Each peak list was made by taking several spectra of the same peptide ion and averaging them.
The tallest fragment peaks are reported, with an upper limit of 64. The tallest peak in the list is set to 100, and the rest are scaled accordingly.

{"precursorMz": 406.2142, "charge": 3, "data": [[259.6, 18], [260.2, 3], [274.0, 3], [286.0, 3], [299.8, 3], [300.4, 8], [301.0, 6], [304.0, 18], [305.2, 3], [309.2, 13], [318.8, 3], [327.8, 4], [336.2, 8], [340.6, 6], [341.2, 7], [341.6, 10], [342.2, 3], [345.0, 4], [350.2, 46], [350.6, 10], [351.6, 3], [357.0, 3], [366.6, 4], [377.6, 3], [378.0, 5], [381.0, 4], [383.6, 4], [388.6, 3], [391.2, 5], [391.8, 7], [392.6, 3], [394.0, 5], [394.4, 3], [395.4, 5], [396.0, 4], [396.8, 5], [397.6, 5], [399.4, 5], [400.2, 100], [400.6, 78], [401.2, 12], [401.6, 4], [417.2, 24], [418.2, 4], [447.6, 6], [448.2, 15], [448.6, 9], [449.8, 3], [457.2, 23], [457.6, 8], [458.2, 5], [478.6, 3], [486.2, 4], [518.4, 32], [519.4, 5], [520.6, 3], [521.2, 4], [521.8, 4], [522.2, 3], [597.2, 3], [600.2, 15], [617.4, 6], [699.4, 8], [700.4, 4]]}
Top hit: GRADAEVTLER
Reliability: firm
Share of listed intensity explained: 36%; Order not fixed by the main ion series: G1-E6, E10-R11
Peaks accounted for: 304.0 = y2 | 417.2 = y3 | 518.4 = y4 | 259.6 = y4^2 | 617.4 = y5 | 309.2 = y5^2 | 600.2 = b6 | 699.4 = b7 | 350.2 = b7^2 | 457.2 = b9^2 | 448.2 = b9-H2O^2 | 418.2 = y3 13C | 519.4 = y4 13C | 700.4 = b7 13C

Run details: Species: Danio rerio. Which fragmentation method? CID. Fragments were measured at unit resolution, so match them within 0.5 m/z.